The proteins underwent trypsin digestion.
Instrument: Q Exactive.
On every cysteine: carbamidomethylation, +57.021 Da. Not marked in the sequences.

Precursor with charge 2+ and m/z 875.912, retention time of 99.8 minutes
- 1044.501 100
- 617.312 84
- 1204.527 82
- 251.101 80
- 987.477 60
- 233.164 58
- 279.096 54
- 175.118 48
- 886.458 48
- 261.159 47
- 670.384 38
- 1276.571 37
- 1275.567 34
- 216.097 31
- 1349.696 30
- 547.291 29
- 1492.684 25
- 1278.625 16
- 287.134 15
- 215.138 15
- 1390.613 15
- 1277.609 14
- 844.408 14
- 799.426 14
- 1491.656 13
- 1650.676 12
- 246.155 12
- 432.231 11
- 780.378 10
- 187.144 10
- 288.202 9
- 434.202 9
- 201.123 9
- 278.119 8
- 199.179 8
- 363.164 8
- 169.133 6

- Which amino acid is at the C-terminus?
  Arginine (R).

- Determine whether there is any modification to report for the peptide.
  No, none to report.

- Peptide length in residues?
  It contains 15 residues.

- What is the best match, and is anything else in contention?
  #1 IFTNACGPCIGQWAR: 99%

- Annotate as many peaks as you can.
  175.118 y1 | 216.097 internal-TN | 233.164 a2 | 246.155 y2 | 261.159 b2 | 287.134 internal-TNA | 363.164 internal-FTN | 432.231 y3 | 434.202 internal-FTNA | 617.312 y5 | 987.477 y8 | 1044.501 y9 | 1204.527 y10 | 1275.567 y11 | 1276.571 y11+i

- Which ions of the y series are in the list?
  y1, y2, y3, y5, y8, y9, y10 and y11.

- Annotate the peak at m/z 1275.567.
  Peak at m/z 1275.567, assigned y11: the last 11 residues (ACGPCIGQWAR), charge 1+.